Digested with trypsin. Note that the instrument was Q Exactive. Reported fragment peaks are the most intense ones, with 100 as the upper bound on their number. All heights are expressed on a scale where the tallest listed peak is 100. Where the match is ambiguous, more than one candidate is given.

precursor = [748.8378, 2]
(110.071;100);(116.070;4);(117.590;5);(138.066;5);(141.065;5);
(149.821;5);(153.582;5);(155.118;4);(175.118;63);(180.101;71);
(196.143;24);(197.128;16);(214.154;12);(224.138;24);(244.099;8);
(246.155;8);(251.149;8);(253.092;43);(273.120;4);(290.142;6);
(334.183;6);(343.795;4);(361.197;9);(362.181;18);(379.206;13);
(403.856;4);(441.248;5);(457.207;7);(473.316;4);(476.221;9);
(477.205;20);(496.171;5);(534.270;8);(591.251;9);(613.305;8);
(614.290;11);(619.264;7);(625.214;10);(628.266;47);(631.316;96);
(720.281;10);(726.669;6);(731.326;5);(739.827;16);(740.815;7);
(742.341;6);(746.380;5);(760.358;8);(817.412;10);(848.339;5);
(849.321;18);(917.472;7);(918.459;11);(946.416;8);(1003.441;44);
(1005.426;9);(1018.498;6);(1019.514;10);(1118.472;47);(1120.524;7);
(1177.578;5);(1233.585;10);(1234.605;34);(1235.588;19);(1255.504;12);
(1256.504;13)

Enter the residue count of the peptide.
Its length is 13 residues.

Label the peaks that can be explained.
175.118 [y1 +R] | 290.142 [y2 +D] | 534.270 [y4 +PF] | 631.316 [y5 +P] | 760.358 [y6 +E] | 946.416 [y8 +GE] | 1003.441 [y9 +G] | 1118.472 [y10 +D] | 628.266 [y11 2+ +H] | 379.206 [b3 +QLH] | 273.120 [y2-NH3] | 613.305 [y5-H2O] | 614.290 [y5-NH3] | 742.341 [y6-H2O] | 619.264 [y11-H2O 2+] | 224.138 [b2-H2O] | 361.197 [b3-H2O] | 362.181 [b3-NH3] | 476.221 [b4-H2O] | 477.205 [b4-NH3] | 591.251 [b6-NH3] | 848.339 [b8-H2O] | 214.154 [a2] | 739.827 [precursor-H2O 2+] | 251.149 [int. LH] | 253.092 [int. HD] | 457.207 [int. PPFD] | 110.071 [imm H]

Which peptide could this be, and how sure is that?
QLHDGGEEPPFDR 99%

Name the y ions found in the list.
y1, y2, y4, y5, y6, y8, y9, y10 and y11.

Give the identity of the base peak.
m/z 110.071 is labelled imm H, which refers to the immonium ion of histidine.

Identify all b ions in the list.
b3.